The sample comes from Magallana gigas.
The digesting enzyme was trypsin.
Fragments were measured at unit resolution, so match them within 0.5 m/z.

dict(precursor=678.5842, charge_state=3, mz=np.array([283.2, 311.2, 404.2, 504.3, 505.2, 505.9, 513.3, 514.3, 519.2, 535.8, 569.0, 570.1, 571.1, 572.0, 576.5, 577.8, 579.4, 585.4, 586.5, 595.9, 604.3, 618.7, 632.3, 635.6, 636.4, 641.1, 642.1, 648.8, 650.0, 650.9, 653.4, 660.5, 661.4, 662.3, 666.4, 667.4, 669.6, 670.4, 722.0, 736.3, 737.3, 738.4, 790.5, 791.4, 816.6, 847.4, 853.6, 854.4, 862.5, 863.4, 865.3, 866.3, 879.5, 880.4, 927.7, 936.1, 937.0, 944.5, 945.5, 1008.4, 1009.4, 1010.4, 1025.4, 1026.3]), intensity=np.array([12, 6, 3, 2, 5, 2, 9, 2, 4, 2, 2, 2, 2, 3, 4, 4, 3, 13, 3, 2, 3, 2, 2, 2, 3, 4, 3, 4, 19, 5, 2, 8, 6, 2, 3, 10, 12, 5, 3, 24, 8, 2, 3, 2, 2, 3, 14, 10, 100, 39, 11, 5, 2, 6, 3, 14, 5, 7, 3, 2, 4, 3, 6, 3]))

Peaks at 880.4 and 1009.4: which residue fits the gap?
The match is glutamate (E): gap 129.0, residue mass 129.0.

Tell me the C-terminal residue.
Lysine, symbol K.

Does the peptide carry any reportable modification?
Yes. Modification entry: carbamidomethylation on C6, carbamidomethylation on C9 and carbamidomethylation on C12.

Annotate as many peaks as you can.
y3 at 404.2, y4 at 519.2, y6 at 736.3, y7 at 865.3, y8 at 1025.4, y8(2+) at 513.3, y9(2+) at 577.8, y11(2+) at 722.0, y12(2+) at 790.5, y14(2+) at 862.5, y15(2+) at 936.1, b2 at 311.2, b7 at 880.4, b8 at 1009.4, b9(2+) at 585.4, b10(2+) at 650.0, b15(2+) at 944.5, a2 at 283.2, y6 iso1 at 737.3, y7 iso1 at 866.3, y8 iso1 at 1026.3

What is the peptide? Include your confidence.
YFGSHC(cam)QEC(cam)EGC(cam)DQEK
Confidence: 99%

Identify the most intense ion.
The peak at m/z 862.5 belongs to y14(2+), i.e. the last 14 residues (GSHCQECEGCDQEK), charge 2+.

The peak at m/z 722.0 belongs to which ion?
The peak at m/z 722.0 is y11(2+): the last 11 residues (CQECEGCDQEK), charge 2+.

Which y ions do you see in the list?
y3, y4, y6, y7, y8, y9, y11, y12, y14 and y15.